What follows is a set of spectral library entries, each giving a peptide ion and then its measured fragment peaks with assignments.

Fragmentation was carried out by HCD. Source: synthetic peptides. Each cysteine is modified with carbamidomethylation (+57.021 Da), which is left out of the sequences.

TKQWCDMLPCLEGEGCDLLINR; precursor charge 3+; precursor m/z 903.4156
115.086=14
129.103=24
175.119=21 y1+
230.096=31 int. PC-CO
230.150=12 b2+
243.116=14
258.090=50 int. PC
280.166=13
289.162=43 y2+
358.210=9 b3+
371.174=30 int. LPC
402.246=53 y3+
407.106=10 int. CDM
477.232=15
500.218=39 int. PCLE
515.331=40 y4+
573.176=12
628.410=36 y5+
686.286=15 int. PCLEGE
743.451=20 y6+
744.438=11
814.880=10 y14-NH3++
819.360=15
823.390=40 y14++
823.891=51 y14++ isotope
871.972=11
895.447=9
950.395=21 b7+
960.497=100 y8+
1035.466=13
1045.464=11 b8-H2O+
1046.455=20 b8-NH3+
1063.469=74 b8+
1089.536=20 y9+
1146.559=99 y10+
1257.588=14 y11-H2O+
1275.598=48 y11+
1388.692=30 y12+
1645.764=12 y14+
1646.758=14 y14+ isotope
ID confidence: 0.99

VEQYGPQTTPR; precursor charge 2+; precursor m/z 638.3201
101.071=12 imm(Q)
129.066=5
136.076=9 imm(Y)
175.119=6 y1+
183.113=3
201.123=37 a2+
226.119=7 int. PQ
229.118=29 b2+
240.098=12 int. EQ-H2O
246.121=7
247.107=9
255.145=8 y2-NH3+
258.108=12 int. EQ
264.134=11 int. QY-CO
272.172=22 y2+
274.118=4
283.140=4 int. GPQ
292.129=4 int. QY
309.156=4
329.191=3
341.680=6 y6-NH3++
350.193=12 y6++
357.177=21 b3+
373.220=12 y3+
446.204=4 int. QYGP
467.226=4
474.267=19 y4+
515.260=18 y9-H2O++
585.299=5 y5-NH3+
602.326=6 y5+
699.378=47 y6+
712.374=7
738.393=4 y7-H2O+
739.378=5 y7-NH3+
756.400=100 y7+
875.435=4
919.463=62 y8+
1030.498=11 y9-NH3+
1047.522=25 y9+
1176.560=4 y10+
ID confidence: 0.99